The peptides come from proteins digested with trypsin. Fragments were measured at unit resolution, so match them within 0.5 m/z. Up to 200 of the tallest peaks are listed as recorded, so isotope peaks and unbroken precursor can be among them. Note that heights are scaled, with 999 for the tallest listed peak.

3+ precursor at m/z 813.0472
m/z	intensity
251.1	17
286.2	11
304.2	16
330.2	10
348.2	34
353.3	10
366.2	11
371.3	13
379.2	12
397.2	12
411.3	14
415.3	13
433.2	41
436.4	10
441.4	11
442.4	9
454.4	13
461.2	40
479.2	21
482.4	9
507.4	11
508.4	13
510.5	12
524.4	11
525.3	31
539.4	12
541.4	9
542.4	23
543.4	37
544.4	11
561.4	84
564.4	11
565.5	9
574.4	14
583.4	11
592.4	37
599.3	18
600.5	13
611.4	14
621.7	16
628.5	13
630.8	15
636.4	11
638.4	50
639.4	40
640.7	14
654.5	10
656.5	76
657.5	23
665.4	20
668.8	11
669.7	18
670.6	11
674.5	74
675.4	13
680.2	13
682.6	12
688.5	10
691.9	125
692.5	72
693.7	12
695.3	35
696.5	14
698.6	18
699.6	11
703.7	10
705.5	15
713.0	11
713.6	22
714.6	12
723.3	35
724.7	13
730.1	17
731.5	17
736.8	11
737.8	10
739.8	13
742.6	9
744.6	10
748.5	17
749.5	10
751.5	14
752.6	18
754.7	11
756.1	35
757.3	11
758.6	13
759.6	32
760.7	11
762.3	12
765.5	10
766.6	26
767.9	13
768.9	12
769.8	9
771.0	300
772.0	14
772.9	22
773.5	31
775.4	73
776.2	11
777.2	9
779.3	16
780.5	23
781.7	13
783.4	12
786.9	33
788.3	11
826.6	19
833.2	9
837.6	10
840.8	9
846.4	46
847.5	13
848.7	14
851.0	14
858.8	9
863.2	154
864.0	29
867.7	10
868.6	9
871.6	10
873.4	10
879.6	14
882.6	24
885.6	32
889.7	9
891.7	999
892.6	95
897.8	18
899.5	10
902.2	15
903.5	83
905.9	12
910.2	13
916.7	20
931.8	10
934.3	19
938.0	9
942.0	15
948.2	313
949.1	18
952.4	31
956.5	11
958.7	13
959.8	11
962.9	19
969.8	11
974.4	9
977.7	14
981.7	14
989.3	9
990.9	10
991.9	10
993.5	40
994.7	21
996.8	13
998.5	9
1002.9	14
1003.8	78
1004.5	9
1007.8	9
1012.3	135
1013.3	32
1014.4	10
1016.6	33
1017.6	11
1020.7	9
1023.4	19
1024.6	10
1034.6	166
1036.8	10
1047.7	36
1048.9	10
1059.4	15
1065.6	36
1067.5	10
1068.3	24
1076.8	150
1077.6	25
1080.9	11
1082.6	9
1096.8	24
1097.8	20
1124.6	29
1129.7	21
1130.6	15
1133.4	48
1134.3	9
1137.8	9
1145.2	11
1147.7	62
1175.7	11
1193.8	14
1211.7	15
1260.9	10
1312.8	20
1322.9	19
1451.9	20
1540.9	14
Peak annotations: 542.4 y4, 846.4 y7, 993.5 y8, 1124.6 y9, 1312.8 y11, 771.0 y13++, 863.2 y15++, 891.7 y16++, 948.2 y17++, 1012.3 y18++, 1076.8 y19++, 1133.4 y20++, 543.4 b5, 656.5 b6, 638.4 b6-H2O, 544.4 b5 M+1, 847.5 y7 M+1
Call: TAIEQLGIAPMTSMFSC[Carbamidomethyl]GTHER - 0.99
Modified residues: carbamidomethylation on C17 | Precursor error: -1.6 ppm | Matched intensity: 40% | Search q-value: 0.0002 | Measured neutral mass: 2436.120 Da | Residues the ladder does not order: T1-A2, I8-A9, P10-M11, T12-S13, S16-G18, T19-R22